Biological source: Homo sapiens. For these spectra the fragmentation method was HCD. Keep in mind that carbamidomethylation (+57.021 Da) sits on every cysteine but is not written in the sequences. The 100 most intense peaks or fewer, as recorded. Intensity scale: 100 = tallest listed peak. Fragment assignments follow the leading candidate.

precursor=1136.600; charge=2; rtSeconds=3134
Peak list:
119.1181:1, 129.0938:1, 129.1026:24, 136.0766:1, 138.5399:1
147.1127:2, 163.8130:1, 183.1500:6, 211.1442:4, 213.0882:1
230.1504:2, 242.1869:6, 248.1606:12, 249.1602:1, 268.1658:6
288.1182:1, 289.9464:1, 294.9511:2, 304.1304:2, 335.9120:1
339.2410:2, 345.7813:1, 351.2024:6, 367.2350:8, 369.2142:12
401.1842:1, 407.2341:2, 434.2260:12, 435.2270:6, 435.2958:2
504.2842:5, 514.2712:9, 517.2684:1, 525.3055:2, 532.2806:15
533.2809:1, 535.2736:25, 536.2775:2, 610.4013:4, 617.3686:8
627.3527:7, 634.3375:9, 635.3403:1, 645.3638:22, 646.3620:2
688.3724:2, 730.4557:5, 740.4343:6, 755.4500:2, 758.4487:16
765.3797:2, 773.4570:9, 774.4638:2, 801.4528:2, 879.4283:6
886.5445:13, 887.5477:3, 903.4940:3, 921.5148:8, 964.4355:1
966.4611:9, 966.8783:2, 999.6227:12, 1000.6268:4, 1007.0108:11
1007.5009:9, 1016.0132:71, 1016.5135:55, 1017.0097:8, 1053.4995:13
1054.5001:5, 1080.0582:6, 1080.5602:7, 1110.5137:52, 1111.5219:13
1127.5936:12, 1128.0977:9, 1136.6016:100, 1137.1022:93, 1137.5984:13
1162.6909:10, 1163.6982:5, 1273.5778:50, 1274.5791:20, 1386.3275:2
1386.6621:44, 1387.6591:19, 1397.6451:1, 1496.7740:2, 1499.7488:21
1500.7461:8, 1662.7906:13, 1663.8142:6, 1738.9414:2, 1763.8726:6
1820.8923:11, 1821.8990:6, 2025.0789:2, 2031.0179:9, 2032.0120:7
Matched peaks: 147.1127 = y1; 248.1606 = y2; 434.2260 = y4; 535.2736 = y5; 634.3375 = y6; 765.3797 = y7; 879.4283 = y8; 966.4611 = y9; 1053.4995 = y10; 1110.5137 = y11; 1273.5778 = y12; 1386.6621 = y13; 1499.7488 = y14; 1763.8726 = y16; 1820.8923 = y17; 2031.0179 = y19; 1016.0132 = y19^2+; 1080.0582 = y20^2+; 242.1869 = b2; 339.2410 = b3; 610.4013 = b6; 773.4570 = b7; 886.5445 = b8; 999.6227 = b9; 1162.6909 = b10; 129.1026 = y1-H2O; 230.1504 = y2-H2O; 517.2684 = y5-H2O; 1007.0108 = y19-H2O^2+; 435.2958 = b4-NH3; 755.4500 = b7-H2O; 645.3638 = b12-NH3^2+; 1127.5936 = prec-H2O^2+; 1136.6016 = prec^2+; 183.1500 = internal PL-CO; 211.1442 = internal PL; 268.1658 = internal PLG; 288.1182 = internal TGE; 369.2142 = internal PLGT; 435.2270 = internal LGTY; 532.2806 = internal PLGTY; 136.0766 = imm. Y; 533.2809 = internal PLGTY M+1; 536.2775 = y5 M+1; 635.3403 = y6 M+1; 774.4638 = b7 M+1; 887.5477 = b8 M+1; 1000.6268 = b9 M+1; 1016.5135 = y19^2+ M+1; 1017.0097 = y19^2+ M+2; 1054.5001 = y10 M+1; 1080.5602 = y20^2+ M+1; 1111.5219 = y11 M+1; 1128.0977 = prec-H2O^2+ M+1; 1137.1022 = prec^2+ M+1; 1137.5984 = prec^2+ M+2; 1163.6982 = b10 M+1; 1274.5791 = y12 M+1; 1387.6591 = y13 M+1; 1500.7461 = y14 M+1; 1821.8990 = y17 M+1; 2032.0120 = y19 M+1
Possible sequences:
* LKPLGTYILYGSSNMVTGETK (prob. 0.99)
Elemental formula: C102H166N24O32S; Calculated monoisotopic mass: 2271.1821 Da; Intensity explained: 86%; Source protein: Synaptic vesicle membrane protein VAT-1 homolog-like (VAT1L, Q9HCJ6); Protein positions: 266-286; Taxon: Homo sapiens; Order not shown by the fragments: G18-E19